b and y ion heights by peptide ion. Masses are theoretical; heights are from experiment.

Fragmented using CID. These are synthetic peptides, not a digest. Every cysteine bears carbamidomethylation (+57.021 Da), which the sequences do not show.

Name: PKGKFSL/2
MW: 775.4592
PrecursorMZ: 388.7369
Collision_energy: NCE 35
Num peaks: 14
132.102 3 y1+
219.134 9 y2+
226.155 25 b2+
279.674 3 b5++
283.176 6 b3+
323.190 23 b6++
340.211 21 y6++
366.202 22 y3+
411.271 8 b4+
494.297 3 y4+
551.319 100 y5+
558.340 5 b5+
645.372 6 b6+
679.414 28 y6+

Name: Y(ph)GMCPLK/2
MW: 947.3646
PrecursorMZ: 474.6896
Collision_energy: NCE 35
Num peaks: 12
147.113 17 y1+
260.197 4 y2+
301.058 17 b2+
324.664 2 y5++
357.250 100 y3+
432.099 27 b3+
517.280 74 y4+
592.130 53 b4+
648.321 19 y5+
689.182 3 b5+
705.342 11 y6+
802.266 77 b6+

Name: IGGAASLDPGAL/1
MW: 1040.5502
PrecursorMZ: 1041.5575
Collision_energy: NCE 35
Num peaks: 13
357.213 7 y4+
370.208 2 b5+
457.241 3 b6+
472.240 6 y5+
570.325 7 b7+
585.324 1 y6+
672.356 4 y7+
685.352 100 b8+
743.393 3 y8+
839.426 8 b10+
871.452 3 y10+
910.463 72 b11+
928.473 2 y11+

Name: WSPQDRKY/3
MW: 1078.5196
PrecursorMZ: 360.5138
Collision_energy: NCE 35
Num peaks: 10
182.081 11 y1+
233.642 19 y3++
274.119 10 b2+
291.156 2 y4++
310.176 1 y2+
355.185 100 y5++
403.711 89 y6++
447.227 70 y7++
449.730 11 b7++
466.277 7 y3+

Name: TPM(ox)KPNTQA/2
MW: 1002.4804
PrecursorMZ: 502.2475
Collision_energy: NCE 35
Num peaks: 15
199.108 14 b2+
218.114 4 y2+
319.161 4 y3+
393.694 12 b7++
403.197 17 y7++
433.204 1 y4+
451.724 88 y8++
457.724 100 b8++
474.238 14 b4+
530.257 19 y5+
658.352 21 y6+
685.334 11 b6+
786.381 21 b7+
805.387 26 y7+
902.440 3 y8+

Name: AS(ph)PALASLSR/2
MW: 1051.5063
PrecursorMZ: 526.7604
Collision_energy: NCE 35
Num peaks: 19
175.119 17 y1+
239.043 37 b2+
262.151 10 y2+
323.698 9 y6++
359.216 1 y7++
375.235 11 y3+
407.133 16 b4+
407.743 81 y8++
462.267 54 y4+
491.242 5 y9++
520.217 1 b5+
533.304 100 y5+
591.254 8 b6+
646.388 29 y6+
678.286 2 b7+
717.425 4 y7+
791.370 1 b8+
814.478 49 y8+
878.402 1 b9+

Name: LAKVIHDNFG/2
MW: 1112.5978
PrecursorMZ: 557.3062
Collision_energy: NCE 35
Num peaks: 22
185.128 6 b2+
223.108 11 y2+
313.223 6 b3+
331.721 2 b6++
337.151 6 y3+
351.664 2 y6++
389.235 4 b7++
412.292 27 b4+
446.256 37 b8++
452.178 9 y4+
465.246 54 y8++
500.764 17 y9++
519.790 100 b9++
525.376 51 b5+
589.237 62 y5+
662.435 33 b6+
702.321 24 y6+
777.462 18 b7+
801.389 27 y7+
891.505 11 b8+
929.484 13 y8+
1000.521 3 y9+

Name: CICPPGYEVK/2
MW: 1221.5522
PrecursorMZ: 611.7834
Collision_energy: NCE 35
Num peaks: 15
246.181 34 y2+
274.122 22 b2+
375.224 3 y3+
395.211 2 y7++
434.153 52 b3+
475.226 18 y8++
531.768 1 y9++
538.287 2 y4+
595.309 5 y5+
692.361 5 y6+
789.414 100 y7+
848.343 4 b7+
949.445 82 y8+
977.386 4 b8+
1076.454 4 b9+

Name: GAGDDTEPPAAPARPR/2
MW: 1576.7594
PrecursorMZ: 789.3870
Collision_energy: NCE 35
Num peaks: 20
272.172 3 y2+
416.141 1 b5+
418.248 9 y8++
466.775 100 y9++
499.310 1 y4+
531.296 2 y10++
581.820 67 y11++
596.363 13 y5+
639.333 56 y12++
646.231 6 b7+
667.400 5 y6+
696.847 2 y13++
725.358 6 y14++
738.437 3 y7+
760.876 1 y15++
835.490 5 y8+
911.374 2 b10+
932.542 35 y9+
982.411 5 b11+
1306.602 3 b14+

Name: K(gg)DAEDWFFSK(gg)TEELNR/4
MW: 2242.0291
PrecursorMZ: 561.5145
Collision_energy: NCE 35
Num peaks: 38
266.148 1 y4++
289.162 6 y2+
330.669 1 y5++
337.143 1 b5++
358.172 2 b2+
381.193 5 y6++
402.246 11 y3+
413.211 16 y9+++
429.209 2 b3+
430.183 29 b6++
462.233 42 y10+++
494.893 12 b10+++
502.262 7 y7++
503.717 67 b7++
524.260 11 y11+++
528.576 6 b11+++
531.289 19 y4+
545.778 49 y8++
571.590 2 b12+++
577.251 7 b8++
605.616 2 y13+++
614.604 8 b13+++
619.312 100 y9++
629.295 2 y14+++
652.299 4 b14+++
660.331 4 y5+
673.279 10 b5+
690.313 10 b15+++
692.846 37 y10++
741.836 6 b10++
761.379 2 y6+
785.886 3 y11++
792.360 5 b11++
843.400 2 y12++
856.881 5 b12++
859.358 21 b6+
921.402 6 b13++
1006.427 6 b7+

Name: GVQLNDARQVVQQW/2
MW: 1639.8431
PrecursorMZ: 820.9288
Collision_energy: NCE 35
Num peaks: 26
285.156 1 b3+
333.156 12 y2+
398.240 1 b4+
427.728 3 b8++
461.214 14 y3+
491.757 2 b9++
541.291 12 b10++
560.283 9 y4+
590.825 24 b11++
627.310 2 b6+
654.855 39 b12++
659.351 3 y5+
698.347 2 b7+
718.884 79 b13++
742.884 3 y12++
787.410 3 y6+
792.418 2 y13++
854.448 7 b8+
943.511 3 y7+
982.506 7 b9+
1014.548 3 y8+
1081.575 44 b10+
1129.575 2 y9+
1180.643 100 b11+
1243.618 2 y10+
1308.702 44 b12+

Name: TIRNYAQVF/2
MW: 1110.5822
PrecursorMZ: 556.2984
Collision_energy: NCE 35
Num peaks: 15
166.086 2 y1+
265.155 9 y2+
371.240 2 b3+
393.213 3 y3+
424.225 10 b7++
449.233 1 y7++
464.250 13 y4+
473.759 100 b8++
485.283 2 b4+
648.346 3 b5+
719.383 6 b6+
741.357 2 y6+
847.442 28 b7+
897.458 3 y7+
946.510 9 b8+

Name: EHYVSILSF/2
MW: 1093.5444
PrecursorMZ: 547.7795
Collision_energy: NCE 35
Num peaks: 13
166.086 18 y1+
253.118 67 y2+
366.202 24 y3+
421.724 7 b7++
430.172 1 b3+
465.240 45 b8++
479.286 4 y4+
529.241 31 b4+
566.318 6 y5+
616.273 3 b5+
729.357 27 b6+
842.441 100 b7+
929.473 56 b8+

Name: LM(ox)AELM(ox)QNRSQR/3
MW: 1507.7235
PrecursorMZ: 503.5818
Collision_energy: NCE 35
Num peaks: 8
261.127 6 b2+
332.164 2 b3+
461.206 2 b4+
468.227 3 y7++
524.769 7 y8++
589.291 9 y9++
624.809 100 y10++
698.327 14 y11++